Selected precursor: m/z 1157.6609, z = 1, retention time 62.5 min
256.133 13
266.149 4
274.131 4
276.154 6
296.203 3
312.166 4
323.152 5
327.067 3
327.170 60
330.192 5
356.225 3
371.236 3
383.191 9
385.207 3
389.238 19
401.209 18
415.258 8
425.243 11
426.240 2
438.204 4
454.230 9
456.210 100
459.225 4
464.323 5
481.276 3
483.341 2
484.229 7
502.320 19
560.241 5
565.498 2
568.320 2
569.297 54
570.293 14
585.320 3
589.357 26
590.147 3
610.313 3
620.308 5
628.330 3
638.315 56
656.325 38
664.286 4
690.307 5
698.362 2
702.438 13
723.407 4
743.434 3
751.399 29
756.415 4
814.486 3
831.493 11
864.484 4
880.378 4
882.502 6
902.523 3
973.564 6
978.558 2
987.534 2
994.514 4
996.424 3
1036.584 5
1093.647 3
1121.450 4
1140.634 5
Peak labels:
276.154	y(2) +EK
389.238	y(3) +L
502.320	y(4) +L
589.357	y(5) +S
702.438	y(6) +L
831.493	y(7) +E
902.523	y(8) +A
973.564	y(9) +A
256.133	b(3) +(ac)-AAA
327.170	b(4) +A
456.210	b(5) +E
569.297	b(6) +L
656.325	b(7) +S
882.502	b(9) +LL
371.236	y(3)-H2O
814.486	y(7)-NH3
438.204	b(5)-H2O
638.315	b(7)-H2O
751.399	b(8)-H2O
864.484	b(9)-H2O
628.330	a(7)
1140.634	precursor-NH3
356.225	int LLE
385.207	int AAEL
401.209	int AELS
570.293	b(6) isotope
Peptide: (ac)-AAAAELSLLEK
Probability: 0.99
Precursor error: +17.0 ppm; Explained intensity: 77%; Protein match: Eukaryotic translation elongation factor 1 epsilon-1 (EEF1E1, O43324); Measured neutral mass: 1156.654 Da; Residues the ladder does not order: A1-A2, E10-K11

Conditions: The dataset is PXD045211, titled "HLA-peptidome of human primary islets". The origin of the sample is Homo sapiens. The study asks how interferon-alpha changes the HLA class I peptide repertoire presented by pancreatic beta cells, relevant to type 1 diabetes. This dataset holds the validation arm: HLA-I-bound peptides eluted from untreated primary human islet preparations from two non-diabetic donors, each injected twice. The sample: material: pancreatic islets; clinical group: non-diabetic donor; treatment: none (untreated); extract: HLA class I-bound peptides (W6/32 immunoprecipitation). The analysis was done without digesting the sample with a protease. The instrument used was timsTOF SCP.